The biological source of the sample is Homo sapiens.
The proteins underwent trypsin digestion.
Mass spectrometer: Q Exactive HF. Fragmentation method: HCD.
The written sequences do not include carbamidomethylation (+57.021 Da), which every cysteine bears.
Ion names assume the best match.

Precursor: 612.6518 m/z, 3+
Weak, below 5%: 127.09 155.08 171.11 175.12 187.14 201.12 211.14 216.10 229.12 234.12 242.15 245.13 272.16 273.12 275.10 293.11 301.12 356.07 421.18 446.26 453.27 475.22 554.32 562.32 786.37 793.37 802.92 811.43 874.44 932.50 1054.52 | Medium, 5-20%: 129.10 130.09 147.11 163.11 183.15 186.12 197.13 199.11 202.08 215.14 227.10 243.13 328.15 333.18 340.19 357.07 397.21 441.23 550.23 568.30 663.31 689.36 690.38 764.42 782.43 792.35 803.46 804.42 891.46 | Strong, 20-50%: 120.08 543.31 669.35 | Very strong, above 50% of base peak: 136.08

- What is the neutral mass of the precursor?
  Subtract 1.00728 from the m/z and multiply the result by 3: 1834.934 Da.

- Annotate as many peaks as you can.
  147.11	y1
333.18	y3
446.26	y4
543.31	y5
272.16	y5^2
690.38	y6
804.42	y7
891.46	y8
1054.52	y9
199.11	b2
328.15	b3
441.23	b4
554.32	b5
669.35	b6
782.43	b7
129.10	y1-H2O
130.09	y1-NH3
874.44	y8-NH3
689.36	y12-H2O^2
764.42	b7-H2O
171.11	a2
183.15	int PI-CO
201.12	int ID-CO
202.08	int SN
211.14	int PI
215.14	int EI-CO
227.10	int PE
229.12	int ID
243.13	int EI
245.13	int FP
340.19	int PEI
397.21	int PIGE
453.27	int PEII
568.30	int PEIID
120.08	imm(F)
136.08	imm(Y)

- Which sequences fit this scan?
  TPEIIDLYSNFPIGEK
Certainty: firm, 99%

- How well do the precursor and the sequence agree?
  The error is -0.9 ppm, given a calculated m/z of 612.6524.

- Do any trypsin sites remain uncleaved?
  Count: 0.

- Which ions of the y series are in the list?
  y1, y3, y4, y5, y6, y7, y8 and y9.

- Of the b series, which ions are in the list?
  b2, b3, b4, b5, b6 and b7.